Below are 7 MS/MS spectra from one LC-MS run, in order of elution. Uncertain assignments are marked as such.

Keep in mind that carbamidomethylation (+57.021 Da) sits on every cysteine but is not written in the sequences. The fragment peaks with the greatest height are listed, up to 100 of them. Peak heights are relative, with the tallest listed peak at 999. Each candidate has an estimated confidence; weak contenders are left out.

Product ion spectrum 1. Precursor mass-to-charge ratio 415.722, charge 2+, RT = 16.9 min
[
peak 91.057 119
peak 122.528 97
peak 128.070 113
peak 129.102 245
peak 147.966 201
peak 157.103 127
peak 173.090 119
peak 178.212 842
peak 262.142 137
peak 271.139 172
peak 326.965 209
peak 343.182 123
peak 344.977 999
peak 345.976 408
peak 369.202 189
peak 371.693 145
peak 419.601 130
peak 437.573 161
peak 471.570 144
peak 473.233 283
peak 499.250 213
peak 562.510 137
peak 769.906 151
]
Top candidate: KQTDPNK (low)
Peak assignments:
y1-H2O: 129.10
b4: 473.23

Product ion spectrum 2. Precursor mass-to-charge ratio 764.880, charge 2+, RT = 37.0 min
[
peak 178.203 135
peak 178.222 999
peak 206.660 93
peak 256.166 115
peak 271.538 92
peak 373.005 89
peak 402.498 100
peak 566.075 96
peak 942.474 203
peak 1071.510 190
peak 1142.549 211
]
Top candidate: ALAMAESTEK(gg)HAR (fairly high)
Peak assignments:
b3: 256.17
y7: 942.47
y8: 1071.51
y9: 1142.55

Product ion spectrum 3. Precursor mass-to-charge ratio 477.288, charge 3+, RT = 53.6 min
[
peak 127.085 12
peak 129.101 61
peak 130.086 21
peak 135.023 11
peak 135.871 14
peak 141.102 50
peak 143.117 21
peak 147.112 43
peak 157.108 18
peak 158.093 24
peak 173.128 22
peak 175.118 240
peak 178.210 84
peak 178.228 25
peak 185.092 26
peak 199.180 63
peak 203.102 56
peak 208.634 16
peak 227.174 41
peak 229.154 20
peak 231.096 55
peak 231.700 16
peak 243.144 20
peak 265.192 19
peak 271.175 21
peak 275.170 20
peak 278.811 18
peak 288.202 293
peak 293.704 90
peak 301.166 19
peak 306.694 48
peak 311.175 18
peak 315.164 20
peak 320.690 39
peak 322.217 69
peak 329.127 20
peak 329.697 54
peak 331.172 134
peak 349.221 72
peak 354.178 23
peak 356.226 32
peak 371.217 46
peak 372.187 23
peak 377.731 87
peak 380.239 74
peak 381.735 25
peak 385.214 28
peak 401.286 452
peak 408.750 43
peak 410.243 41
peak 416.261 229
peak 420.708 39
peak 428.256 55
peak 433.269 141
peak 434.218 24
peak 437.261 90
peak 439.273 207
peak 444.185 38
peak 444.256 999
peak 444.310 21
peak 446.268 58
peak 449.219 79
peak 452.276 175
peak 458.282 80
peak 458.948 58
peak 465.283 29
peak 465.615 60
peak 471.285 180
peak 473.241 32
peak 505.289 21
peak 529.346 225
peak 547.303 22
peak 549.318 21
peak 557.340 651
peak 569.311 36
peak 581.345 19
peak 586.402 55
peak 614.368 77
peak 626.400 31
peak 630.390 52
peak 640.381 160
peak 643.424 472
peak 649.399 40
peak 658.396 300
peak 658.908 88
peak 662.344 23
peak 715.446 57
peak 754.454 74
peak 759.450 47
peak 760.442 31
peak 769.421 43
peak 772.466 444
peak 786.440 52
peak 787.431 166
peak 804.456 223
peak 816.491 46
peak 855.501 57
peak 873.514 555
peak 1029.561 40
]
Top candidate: RSSLLTEK(gg)LLR (high)
Peak assignments:
y1-H2O: 157.11
y1-NH3: 158.09
y1: 175.12
int LL-CO: 199.18
int TE-CO: 203.10
int LL: 227.17
int TE: 231.10
y2-NH3: 271.18
y2: 288.20
b6-H2O++: 320.69
y4++: 322.22
b6++: 329.70
b3: 331.17
int EK(gg)-H2O: 354.18
int K(gg)L: 356.23
int EK(gg): 372.19
y5-H2O++: 377.73
b7-H2O++: 385.21
y3: 401.29
a4: 416.26
y6-H2O++: 428.26
y6++: 437.26
b4: 444.26
precursor-H2O+++: 471.29
a5: 529.35
b5: 557.34
y4-NH3: 626.40
b6-H2O: 640.38
y4: 643.42
y5-H2O: 754.45
b7-H2O: 769.42
y5: 772.47
b7: 787.43
y6-H2O: 855.50
y6: 873.51
b8: 1029.56

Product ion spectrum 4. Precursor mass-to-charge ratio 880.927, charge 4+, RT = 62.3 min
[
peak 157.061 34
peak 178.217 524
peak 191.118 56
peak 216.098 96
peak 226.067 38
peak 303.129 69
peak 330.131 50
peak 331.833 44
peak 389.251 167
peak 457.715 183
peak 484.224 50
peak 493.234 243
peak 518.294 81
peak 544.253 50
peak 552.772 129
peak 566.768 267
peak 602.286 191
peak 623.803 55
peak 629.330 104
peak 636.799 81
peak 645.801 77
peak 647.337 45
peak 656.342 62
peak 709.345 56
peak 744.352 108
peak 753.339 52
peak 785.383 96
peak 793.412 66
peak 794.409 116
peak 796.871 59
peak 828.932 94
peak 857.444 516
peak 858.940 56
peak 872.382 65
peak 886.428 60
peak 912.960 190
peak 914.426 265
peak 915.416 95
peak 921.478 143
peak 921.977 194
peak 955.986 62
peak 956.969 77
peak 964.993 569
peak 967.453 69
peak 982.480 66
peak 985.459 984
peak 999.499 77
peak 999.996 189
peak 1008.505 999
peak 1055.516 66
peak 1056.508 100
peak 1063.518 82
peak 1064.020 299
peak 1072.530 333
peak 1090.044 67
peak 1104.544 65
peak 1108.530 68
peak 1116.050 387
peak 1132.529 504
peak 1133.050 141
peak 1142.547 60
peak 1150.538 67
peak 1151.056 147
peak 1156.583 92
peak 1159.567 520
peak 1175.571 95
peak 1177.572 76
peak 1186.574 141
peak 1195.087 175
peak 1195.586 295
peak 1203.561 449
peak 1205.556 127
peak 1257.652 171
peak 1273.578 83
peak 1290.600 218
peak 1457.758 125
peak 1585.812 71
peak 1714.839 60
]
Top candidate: LQREEEEAFASSQSSQGAQSLTFSKFEEK(gg)K (fairly high); or LQREEEEAFASSQSSQGAQSLTFSKFEEKK(gg) (very low)
The peaks do not settle the modification site.
Peak assignments, assuming the first:
b3-NH3++: 191.12
int SQ: 216.10
int SSQ: 303.13
int EEA: 330.13
y2: 389.25
b7++: 457.72
b8-H2O++: 484.22
b8++: 493.23
y3: 518.29
b9++: 566.77
b10++: 602.29
y9++: 629.33
b11-H2O++: 636.80
b11++: 645.80
y4: 647.34
b5: 656.34
b13-H2O++: 744.35
b13++: 753.34
b6: 785.38
y12++: 793.41
y5: 794.41
b14++: 796.87
y13++: 828.93
y14++: 857.44
a7: 886.43
y15-NH3++: 912.96
b7: 914.43
y15++: 921.48
y15++ iso1: 921.98
y16-H2O++: 955.99
y16++: 964.99
b8-H2O: 967.45
b8: 985.46
y17-H2O++: 999.50
y17-NH3++: 1000.00
y17++: 1008.51
y18-H2O++: 1063.52
y18-NH3++: 1064.02
y18++: 1072.53
y19++: 1116.05
b9: 1132.53
y20-NH3++: 1151.06
y20++: 1159.57
a10: 1175.57
y21-NH3++: 1186.57
y21++: 1195.09
y21++ iso1: 1195.59
b10: 1203.56
y9: 1257.65
b11-NH3: 1273.58
b11: 1290.60
y11: 1457.76
y12: 1585.81

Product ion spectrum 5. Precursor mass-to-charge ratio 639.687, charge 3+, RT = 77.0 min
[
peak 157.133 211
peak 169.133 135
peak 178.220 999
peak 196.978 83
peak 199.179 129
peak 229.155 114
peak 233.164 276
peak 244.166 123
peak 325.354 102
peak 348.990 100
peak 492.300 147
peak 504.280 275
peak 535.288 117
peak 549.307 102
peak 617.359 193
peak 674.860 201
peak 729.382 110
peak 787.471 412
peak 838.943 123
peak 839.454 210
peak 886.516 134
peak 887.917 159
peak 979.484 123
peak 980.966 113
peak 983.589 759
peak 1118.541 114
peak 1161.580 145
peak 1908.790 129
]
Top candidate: FLNDTTK(gg)PVGLLLSER (fairly high)
Peak assignments:
a2: 233.16
y9++: 492.30
y4: 504.28
y5: 617.36
y7: 787.47
y9: 983.59

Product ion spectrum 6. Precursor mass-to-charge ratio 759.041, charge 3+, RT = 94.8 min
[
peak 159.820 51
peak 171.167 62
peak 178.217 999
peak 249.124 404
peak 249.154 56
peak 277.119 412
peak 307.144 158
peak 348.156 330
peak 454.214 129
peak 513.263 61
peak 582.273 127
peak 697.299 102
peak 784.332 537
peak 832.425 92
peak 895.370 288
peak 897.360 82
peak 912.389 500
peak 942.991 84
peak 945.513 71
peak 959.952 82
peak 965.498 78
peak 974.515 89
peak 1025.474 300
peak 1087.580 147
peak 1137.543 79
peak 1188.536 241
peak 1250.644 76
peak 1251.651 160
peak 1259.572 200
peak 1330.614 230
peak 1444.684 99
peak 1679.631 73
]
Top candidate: FEALEK(gg)IAAYLQSDQFCK (high)
Peak assignments:
a2: 249.12
b2: 277.12
y2: 307.14
b3: 348.16
y3: 454.21
y4: 582.27
y5: 697.30
y6: 784.33
b6: 832.43
y7-NH3: 895.37
y7: 912.39
b7: 945.51
y8: 1025.47
b9: 1087.58
y9: 1188.54
b10: 1250.64
y10: 1259.57
y11: 1330.61

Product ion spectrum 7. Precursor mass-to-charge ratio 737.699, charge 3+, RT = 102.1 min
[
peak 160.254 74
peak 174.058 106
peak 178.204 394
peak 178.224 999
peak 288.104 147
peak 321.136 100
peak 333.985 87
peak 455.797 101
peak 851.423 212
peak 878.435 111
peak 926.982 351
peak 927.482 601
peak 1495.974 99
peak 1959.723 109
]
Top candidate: (ac)-MNAPPAFESFLLFEGEK(gg)K (medium); or (ac)-MNAPPAFESFLLFEGEKK(gg) (very low)
The peaks do not settle the modification site.
Peak assignments, assuming the first:
b1: 174.06
b2: 288.10
y6: 851.42
y14++: 878.44
y15++: 926.98
y15++ iso1: 927.48

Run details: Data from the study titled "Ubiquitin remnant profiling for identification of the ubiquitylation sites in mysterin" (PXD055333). Sample from Homo sapiens. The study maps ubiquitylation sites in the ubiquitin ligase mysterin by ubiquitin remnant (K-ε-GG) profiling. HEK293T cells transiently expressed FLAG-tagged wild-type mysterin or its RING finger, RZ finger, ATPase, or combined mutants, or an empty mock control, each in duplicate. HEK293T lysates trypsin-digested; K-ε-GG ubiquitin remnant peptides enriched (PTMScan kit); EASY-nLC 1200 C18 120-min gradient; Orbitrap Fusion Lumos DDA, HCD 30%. Conditions of this sample: strain: HEK293T; material: cells; genotype: mysterin wild type overexpression; extract: K-ε-GG ubiquitin remnant peptide enrichment. The protease here was trypsin. The spectra come from Orbitrap Fusion Lumos, and fragmentation was by HCD.